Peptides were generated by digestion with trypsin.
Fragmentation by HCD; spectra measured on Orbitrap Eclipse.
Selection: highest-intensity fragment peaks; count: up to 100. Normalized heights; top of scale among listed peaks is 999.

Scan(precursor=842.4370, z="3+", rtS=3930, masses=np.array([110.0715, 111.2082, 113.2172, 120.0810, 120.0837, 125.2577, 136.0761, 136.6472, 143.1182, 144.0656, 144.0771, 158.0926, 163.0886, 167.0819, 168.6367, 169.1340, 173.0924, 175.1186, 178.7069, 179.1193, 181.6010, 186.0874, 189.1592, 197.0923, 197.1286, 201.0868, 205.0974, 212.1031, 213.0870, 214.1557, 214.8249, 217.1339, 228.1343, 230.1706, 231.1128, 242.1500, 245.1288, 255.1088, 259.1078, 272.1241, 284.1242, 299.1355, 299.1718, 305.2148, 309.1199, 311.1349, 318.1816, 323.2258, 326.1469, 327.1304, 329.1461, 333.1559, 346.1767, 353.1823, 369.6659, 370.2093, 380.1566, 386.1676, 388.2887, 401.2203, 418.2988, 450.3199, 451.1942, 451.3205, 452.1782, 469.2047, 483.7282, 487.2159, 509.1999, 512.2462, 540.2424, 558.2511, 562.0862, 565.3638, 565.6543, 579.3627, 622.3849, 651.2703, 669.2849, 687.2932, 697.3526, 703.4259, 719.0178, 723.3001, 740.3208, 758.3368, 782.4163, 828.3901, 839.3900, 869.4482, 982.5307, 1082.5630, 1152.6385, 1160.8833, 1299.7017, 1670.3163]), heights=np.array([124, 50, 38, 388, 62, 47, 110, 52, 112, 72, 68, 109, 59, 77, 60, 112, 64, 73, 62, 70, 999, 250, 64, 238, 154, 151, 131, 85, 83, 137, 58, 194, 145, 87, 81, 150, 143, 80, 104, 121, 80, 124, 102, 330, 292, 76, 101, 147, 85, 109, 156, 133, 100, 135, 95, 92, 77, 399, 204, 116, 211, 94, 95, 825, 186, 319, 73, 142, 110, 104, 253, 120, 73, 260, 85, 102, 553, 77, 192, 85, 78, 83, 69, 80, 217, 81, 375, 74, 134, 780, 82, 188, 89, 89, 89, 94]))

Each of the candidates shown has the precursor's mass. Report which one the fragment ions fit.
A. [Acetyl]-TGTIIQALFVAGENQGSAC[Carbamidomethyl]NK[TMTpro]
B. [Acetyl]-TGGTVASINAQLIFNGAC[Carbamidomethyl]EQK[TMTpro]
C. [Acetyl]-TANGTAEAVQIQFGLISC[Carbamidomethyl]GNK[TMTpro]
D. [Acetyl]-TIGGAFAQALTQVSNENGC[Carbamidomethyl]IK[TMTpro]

C

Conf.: almost certain
Ion assignments:
* 120.0810 = Imm-F
* 144.0656 = b1
* 158.0926 = int. AN-CO
* 173.0924 = int. TA
* 186.0874 = int. AN
* 197.0923 = b2-H2O
* 201.0868 = int. AE
* 205.0974 = int. FG
* 214.1557 = int. QI-CO
* 228.1343 = int. VQ
* 242.1500 = int. QI
* 272.1241 = int. AEA
* 299.1718 = int. AVQ
* 305.2148 = intact tag
* 311.1349 = b3-H2O
* 318.1816 = int. FGL
* 329.1461 = b3
* 333.1559 = int. QFG
* 370.2093 = int. QIQ
* 386.1676 = b4
* 451.3205 = y1
* 469.2047 = b5-H2O
* 487.2159 = b5
* 540.2424 = b6-H2O
* 558.2511 = b6
* 565.3638 = y2
* 622.3849 = y3
* 669.2849 = b7-H2O
* 687.2932 = b7
* 740.3208 = b8-H2O
* 758.3368 = b8
* 782.4163 = y4
* 839.3900 = b9-H2O
* 869.4482 = y5
* 982.5307 = y6
* 1152.6385 = y8
* 1299.7017 = y9